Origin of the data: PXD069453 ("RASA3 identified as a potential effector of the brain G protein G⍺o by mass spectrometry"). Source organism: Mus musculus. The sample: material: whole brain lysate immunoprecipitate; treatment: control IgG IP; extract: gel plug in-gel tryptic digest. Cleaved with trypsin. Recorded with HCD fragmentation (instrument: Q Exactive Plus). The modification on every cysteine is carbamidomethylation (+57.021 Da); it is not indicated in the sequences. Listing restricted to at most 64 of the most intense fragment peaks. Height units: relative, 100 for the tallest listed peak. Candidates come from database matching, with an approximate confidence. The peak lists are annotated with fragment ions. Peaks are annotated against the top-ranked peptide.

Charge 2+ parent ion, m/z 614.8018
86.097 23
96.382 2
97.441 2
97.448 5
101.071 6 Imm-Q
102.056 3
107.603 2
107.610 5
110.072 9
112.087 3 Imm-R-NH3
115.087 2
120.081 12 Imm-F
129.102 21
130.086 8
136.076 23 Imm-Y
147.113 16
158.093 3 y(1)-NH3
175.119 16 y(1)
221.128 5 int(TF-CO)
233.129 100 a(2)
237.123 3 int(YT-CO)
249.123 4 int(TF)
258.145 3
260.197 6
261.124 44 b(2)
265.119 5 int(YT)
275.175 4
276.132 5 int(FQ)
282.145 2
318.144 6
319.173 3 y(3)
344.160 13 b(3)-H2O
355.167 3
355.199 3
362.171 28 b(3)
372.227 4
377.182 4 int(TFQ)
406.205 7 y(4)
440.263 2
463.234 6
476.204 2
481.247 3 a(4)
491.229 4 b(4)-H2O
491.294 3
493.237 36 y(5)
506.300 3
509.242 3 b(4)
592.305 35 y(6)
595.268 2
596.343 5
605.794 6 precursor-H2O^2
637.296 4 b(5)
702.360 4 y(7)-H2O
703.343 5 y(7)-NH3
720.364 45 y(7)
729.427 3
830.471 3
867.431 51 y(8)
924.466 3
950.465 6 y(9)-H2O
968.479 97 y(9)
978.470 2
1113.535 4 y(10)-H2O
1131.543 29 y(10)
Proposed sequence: PYTFQVSSGSR (0.99)
Chemical formula: C54H81N15O18 | Precursor mass error: +0.5 ppm | Backbone bonds with an ion: 9 of 10 | Protein: Capping protein-inhibiting regulator of actin dynamics (Cracd, Q5PR69) | Protein positions: 616-626 | Taxon: Mus musculus | Residues whose order the peaks leave open: G9-S10